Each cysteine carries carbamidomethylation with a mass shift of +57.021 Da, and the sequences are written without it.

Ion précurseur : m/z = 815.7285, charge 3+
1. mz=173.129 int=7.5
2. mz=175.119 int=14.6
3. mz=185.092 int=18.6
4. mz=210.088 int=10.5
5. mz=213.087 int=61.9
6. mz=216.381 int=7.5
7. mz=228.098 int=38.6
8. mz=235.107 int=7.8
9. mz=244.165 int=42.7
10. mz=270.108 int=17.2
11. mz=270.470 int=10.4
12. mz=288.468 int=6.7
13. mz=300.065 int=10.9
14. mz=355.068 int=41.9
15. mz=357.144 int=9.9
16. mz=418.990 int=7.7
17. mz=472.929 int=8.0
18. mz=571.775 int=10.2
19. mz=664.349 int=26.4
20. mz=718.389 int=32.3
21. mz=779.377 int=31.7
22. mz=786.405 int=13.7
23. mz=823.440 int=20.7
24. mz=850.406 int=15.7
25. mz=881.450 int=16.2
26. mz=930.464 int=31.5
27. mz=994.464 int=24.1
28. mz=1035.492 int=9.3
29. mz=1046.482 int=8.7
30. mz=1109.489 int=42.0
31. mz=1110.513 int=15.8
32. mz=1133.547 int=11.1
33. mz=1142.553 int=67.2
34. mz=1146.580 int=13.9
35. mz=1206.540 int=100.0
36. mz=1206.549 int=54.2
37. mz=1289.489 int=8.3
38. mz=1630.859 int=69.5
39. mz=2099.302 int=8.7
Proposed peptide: ASSLYYKLNAGAPDGSADSM[Oxidation]AALR
Confidence: good, 90%
Mods: oxidation on M20; Elemental formula: C104H165N29O37S; Calculated monoisotopic mass: 2444.1642 Da; Error: -0.2 ppm; Matched intensity: 38%; Bond coverage: 7 of 23; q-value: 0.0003; Protein match: Uncharacterized protein (NVIE_014250, A0A060HK41); Protein positions: 210-233; Measured neutral mass: 2444.164 Da; Order not fixed by the main ion series: A1-A12, G15-S16, S19-L23
Marked peaks: 175.119 [y1]; 228.098 [b3-H2O]; 270.108 [int PDG]; 664.349 [y6]; 779.377 [y7]; 786.405 [y8-CH4SO]; 850.406 [y8]; 930.464 [y10-CH4SO]; 994.464 [y10]; 1035.492 [y20-NH3^2]; 1109.489 [y11]; 1206.540 [y12]

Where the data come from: The sample is from Nitrososphaera viennensis EN76. The study examines how the soil ammonia-oxidizing archaeon Nitrososphaera viennensis responds to copper limitation induced by the chelator TETA. Transcriptomics compared copper-limited and copper-replete cultures. Proteomics covered only two copper-limited cultures harvested on day 13, with no control proteomes. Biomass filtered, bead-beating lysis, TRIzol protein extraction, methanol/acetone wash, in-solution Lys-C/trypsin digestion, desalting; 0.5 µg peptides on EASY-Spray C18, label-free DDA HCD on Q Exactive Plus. Sample details: strain: EN76; material: cells; treatment: copper limitation (TETA chelator); time: 13 days; extract: TRIzol protein extract. Enzymatic digestion was performed using trypsin. Source instrument: Q Exactive Plus. Fragment m/z values are singly charged equivalents where a charge could be assigned, and as recorded otherwise.